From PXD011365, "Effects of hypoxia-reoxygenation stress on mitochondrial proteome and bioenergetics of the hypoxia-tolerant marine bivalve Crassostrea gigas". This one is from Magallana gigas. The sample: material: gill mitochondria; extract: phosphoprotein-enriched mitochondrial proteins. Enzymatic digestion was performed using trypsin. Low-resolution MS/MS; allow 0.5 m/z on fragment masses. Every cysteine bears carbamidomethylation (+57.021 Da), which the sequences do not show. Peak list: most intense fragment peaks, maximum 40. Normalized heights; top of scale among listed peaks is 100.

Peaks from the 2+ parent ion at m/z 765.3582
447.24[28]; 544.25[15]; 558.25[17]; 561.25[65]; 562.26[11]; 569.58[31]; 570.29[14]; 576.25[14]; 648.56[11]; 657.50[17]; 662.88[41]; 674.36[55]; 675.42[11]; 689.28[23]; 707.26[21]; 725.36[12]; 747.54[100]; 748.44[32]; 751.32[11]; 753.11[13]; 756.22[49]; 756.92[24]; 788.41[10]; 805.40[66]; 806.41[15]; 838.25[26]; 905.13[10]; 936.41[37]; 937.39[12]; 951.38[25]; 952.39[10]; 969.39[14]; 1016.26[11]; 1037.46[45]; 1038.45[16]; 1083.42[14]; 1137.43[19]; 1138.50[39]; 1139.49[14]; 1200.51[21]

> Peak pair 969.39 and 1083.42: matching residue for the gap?
Between the peaks lies a gap of 114.03, matching asparagine (N), for which the residue mass is 114.04.

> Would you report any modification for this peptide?
No modifications to list.

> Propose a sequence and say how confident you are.
  ESIYTMMLNSQGR (confident)

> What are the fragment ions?
447.24 → y4
544.25 → y5-NH3
561.25 → y5
562.26 → y5 13C
576.25 → b5-H2O
657.50 → y11^2+
674.36 → y6
675.42 → y6 13C
707.26 → b6-H2O
725.36 → b6
756.22 → precursor-H2O^2+
805.40 → y7
806.41 → y7 13C
838.25 → b7-H2O
936.41 → y8
937.39 → y8 13C
951.38 → b8-H2O
952.39 → b8-H2O 13C
969.39 → b8
1037.46 → y9
1038.45 → y9 13C
1083.42 → b9
1200.51 → y10

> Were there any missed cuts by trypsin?
No missed sites.

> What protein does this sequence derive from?
CAF17 C-terminal domain-containing protein (A0A8W8ILY7), residues 88 to 100.